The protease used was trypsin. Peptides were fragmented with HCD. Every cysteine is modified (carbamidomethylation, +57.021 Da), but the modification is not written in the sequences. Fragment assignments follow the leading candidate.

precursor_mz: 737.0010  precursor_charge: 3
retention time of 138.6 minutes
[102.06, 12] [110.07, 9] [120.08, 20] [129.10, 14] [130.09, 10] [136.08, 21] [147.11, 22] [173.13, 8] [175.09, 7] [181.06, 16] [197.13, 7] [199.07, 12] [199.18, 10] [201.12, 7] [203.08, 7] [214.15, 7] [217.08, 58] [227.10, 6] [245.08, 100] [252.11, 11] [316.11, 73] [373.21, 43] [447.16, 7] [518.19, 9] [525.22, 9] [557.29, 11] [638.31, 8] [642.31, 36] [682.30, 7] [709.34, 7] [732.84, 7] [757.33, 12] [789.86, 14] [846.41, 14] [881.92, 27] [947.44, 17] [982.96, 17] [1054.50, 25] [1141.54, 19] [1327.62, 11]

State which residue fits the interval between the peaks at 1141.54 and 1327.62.
A difference of 186.08 is observed; it matches tryptophan (W), residue mass 186.08.

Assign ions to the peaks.
y(1) 147.11, y(3) 373.21, y(6) 642.31, y(7) 757.33, y(10) 1054.50, y(11) 1141.54, y(12) 1327.62, y(13)^2+ 732.84, y(15)^2+ 789.86, y(16)^2+ 846.41, y(17)^2+ 881.92, y(18)^2+ 947.44, y(19)^2+ 982.96, b(2) 245.08, b(3) 316.11, b(4) 447.16, b(5) 518.19, y(1)-H2O 129.10, y(1)-NH3 130.09, a(2) 217.08, internal SL-CO 173.13, internal AM-CO 175.09, internal SL 201.12, internal AM 203.08, internal PE 227.10, internal GGH 252.11, E immonium 102.06, H immonium 110.07

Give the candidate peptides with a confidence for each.
DEAMAIGGHWSPSLDGPDPEK, probability 0.99

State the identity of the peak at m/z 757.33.
Ion y(7) is the peak at m/z 757.33: the last 7 residues (DGPDPEK), charge 1+.